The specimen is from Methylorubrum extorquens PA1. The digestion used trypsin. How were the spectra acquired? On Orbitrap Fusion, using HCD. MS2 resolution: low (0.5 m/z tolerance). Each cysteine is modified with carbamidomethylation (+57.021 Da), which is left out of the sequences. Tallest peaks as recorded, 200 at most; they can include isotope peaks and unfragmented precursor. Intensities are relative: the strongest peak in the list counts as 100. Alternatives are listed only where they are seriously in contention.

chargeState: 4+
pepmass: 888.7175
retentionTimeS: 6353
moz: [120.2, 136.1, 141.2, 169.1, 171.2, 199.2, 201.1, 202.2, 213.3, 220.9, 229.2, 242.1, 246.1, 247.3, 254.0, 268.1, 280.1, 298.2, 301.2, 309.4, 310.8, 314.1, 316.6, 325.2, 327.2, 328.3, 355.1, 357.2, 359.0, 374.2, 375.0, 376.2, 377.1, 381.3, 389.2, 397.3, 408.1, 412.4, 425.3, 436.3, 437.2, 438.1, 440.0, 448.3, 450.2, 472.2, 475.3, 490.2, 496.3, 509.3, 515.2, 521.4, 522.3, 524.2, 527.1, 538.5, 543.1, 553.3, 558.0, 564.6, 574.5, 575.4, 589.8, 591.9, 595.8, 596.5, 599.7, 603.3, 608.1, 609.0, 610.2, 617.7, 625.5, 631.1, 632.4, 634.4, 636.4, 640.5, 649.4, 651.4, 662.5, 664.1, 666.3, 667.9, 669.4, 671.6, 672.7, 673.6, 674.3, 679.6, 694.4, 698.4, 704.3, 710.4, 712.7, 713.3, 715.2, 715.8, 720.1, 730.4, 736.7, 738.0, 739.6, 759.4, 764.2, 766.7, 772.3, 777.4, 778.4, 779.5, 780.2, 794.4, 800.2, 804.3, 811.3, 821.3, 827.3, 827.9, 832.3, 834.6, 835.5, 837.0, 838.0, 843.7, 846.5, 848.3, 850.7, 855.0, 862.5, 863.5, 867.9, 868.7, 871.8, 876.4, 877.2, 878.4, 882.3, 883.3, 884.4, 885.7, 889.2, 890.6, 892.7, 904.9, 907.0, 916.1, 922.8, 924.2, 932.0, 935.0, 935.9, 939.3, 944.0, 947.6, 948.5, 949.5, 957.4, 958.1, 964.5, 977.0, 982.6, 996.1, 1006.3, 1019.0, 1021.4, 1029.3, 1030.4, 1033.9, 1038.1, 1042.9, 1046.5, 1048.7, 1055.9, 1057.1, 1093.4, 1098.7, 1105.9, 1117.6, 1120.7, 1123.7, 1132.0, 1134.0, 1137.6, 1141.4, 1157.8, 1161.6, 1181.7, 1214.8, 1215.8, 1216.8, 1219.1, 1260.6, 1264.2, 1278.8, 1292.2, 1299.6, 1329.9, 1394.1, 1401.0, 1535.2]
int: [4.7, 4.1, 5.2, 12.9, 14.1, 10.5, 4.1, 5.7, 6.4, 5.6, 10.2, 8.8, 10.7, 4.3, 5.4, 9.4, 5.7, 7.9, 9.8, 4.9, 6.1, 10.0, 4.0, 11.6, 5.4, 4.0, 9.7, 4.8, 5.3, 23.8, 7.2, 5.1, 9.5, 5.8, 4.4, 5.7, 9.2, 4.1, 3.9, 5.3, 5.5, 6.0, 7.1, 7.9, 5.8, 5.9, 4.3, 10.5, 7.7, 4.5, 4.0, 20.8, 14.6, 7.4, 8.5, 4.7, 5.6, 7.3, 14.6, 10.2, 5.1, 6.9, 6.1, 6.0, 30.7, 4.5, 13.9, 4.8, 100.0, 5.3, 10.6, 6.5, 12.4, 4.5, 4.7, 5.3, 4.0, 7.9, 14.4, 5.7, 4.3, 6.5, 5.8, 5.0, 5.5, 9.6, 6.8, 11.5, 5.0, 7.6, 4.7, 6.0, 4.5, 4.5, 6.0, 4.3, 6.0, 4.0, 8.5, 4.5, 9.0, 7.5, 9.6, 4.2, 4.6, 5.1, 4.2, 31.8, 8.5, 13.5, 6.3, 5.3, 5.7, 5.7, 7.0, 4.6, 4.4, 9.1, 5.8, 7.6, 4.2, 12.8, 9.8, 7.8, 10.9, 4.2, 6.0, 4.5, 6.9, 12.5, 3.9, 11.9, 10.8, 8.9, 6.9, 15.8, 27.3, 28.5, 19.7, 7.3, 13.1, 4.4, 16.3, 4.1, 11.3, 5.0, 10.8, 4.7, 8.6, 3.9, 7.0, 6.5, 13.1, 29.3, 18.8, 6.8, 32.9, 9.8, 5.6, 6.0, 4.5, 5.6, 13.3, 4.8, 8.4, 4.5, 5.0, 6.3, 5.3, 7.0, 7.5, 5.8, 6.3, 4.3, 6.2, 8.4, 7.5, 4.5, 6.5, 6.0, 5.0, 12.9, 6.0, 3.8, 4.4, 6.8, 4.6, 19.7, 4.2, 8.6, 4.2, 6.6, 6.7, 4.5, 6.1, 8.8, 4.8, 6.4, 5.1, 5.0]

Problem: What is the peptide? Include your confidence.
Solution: GGM(+15.99)DIEEIAAKEPEALIQVVVEPAVGLQQFQAR
Match probability: 99%

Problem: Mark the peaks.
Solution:
608.1  y11++
777.4  y6
947.6  y8
374.2  y3
521.4  y4
1214.8  y11
948.5  y8 isotope
892.7  b17++
649.4  y5
779.5  b15++
1006.3  b19++
325.2  y5++
246.1  y2
490.2  b5
229.2  y2-NH3
377.1  b4
778.4  y6 isotope
375.0  y3 isotope
1260.6  b12
1117.6  y10
1215.8  y11 isotope

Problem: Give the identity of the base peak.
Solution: The signal at m/z 608.1 is annotated y11++: the last 11 residues (PAVGLQQFQAR), charge 2+.

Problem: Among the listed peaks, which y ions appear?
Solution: y2, y3, y4, y5, y6, y8, y10 and y11.

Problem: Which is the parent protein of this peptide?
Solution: Succinate--CoA ligase [ADP-forming] subunit beta (mtkA, A0A1S1P402), residues 129 to 161.